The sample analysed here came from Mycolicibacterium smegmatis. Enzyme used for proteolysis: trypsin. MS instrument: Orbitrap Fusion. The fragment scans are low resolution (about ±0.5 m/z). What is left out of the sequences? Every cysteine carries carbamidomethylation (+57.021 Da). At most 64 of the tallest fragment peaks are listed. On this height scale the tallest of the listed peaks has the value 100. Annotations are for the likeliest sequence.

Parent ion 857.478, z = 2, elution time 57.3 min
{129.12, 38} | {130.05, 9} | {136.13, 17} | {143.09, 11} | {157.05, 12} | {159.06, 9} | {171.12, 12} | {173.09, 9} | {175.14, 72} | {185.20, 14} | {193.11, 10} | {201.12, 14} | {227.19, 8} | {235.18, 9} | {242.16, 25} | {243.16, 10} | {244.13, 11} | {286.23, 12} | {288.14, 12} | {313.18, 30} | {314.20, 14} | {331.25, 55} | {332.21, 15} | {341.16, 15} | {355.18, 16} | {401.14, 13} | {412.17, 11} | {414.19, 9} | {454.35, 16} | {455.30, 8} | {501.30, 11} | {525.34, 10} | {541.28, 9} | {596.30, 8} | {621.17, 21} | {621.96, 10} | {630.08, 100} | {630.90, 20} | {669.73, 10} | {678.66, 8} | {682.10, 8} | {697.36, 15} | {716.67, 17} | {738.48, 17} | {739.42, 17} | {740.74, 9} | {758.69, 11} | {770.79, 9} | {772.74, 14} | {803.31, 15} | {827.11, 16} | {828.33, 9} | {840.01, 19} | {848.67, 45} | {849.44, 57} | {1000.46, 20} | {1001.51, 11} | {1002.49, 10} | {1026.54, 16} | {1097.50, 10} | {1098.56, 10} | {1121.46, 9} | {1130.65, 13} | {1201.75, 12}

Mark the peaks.
175.14 y1; 331.25 y2; 1130.65 y9; 630.08 y10^2+; 171.12 b2; 341.16 b4; 697.36 b7; 1026.54 b10; 157.05 y1-18; 541.28 y4-18; 1000.46 y8-17; 143.09 a2; 313.18 y2-18 or a4; 848.67 prec-18^2+; 849.44 prec-17^2+; 1001.51 y8-17 iso1

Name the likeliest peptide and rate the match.
GLIGDKLSLEELDRR (99%)

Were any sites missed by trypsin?
missed=2; after K6 and R14.

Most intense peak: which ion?
For m/z 630.08, the assignment is y10^2+: the last 10 residues (KLSLEELDRR), charge 2+.

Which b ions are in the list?
b2, b4, b7 and b10.

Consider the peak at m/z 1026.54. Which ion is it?
For m/z 1026.54, the assignment is b10: the first 10 residues (GLIGDKLSLE), charge 1+.